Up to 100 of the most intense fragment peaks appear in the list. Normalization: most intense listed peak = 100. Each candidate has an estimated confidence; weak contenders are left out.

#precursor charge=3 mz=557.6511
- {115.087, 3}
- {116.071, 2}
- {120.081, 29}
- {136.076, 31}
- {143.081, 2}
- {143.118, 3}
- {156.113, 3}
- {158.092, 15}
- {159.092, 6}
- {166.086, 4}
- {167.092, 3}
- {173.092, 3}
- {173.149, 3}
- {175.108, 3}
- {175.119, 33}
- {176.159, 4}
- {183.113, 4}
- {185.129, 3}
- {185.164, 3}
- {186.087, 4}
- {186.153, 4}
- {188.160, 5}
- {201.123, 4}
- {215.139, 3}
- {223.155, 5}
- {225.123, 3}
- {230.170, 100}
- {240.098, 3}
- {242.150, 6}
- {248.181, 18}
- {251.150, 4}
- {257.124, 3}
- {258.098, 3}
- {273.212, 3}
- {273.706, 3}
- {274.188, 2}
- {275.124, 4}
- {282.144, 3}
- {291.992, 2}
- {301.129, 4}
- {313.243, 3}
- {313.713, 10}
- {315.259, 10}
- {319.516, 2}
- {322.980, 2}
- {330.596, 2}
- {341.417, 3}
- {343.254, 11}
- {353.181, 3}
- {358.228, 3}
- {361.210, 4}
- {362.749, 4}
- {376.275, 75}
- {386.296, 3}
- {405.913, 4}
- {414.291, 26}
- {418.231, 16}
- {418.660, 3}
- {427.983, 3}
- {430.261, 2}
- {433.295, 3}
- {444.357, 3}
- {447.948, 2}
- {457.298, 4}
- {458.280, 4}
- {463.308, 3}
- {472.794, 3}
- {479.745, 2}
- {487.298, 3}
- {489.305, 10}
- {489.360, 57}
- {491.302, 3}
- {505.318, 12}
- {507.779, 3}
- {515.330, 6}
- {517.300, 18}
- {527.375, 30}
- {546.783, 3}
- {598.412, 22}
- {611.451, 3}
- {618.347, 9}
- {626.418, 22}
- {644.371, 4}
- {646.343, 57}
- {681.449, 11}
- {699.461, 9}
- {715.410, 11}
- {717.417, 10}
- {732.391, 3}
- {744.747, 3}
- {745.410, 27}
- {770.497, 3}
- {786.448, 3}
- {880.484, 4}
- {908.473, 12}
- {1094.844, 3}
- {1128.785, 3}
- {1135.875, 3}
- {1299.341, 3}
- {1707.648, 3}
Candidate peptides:
- [TMT6plex]-MGVEVYHHLK[TMT6plex] (confidence 99%)
PTMs: a TMT 6/10/11-plex tag on the N-terminus and a TMT 6/10/11-plex tag on K10
Elemental formula: C71[13C]8H125N17[15N]2O18S
Calculated mass: 1669.9380 Da
Precursor error: -3.9 ppm
Intensity explained: 50%
Order taken from the database: none
Explained peaks: whole tag 230.170 | y1 376.275 | y2 489.360 | b4 646.343 | immonium Y 136.076 | b5 745.410 | y3 626.418 | b3 517.300 | b2 418.231 | b6 908.473 | a3 489.305 | a5 717.417 | y3++ 313.713 | a4 618.347 | a6 880.484 | b1 361.210

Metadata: The peptides result from digestion with trypsin. Note that the data were acquired on Q Exactive with HCD fragmentation.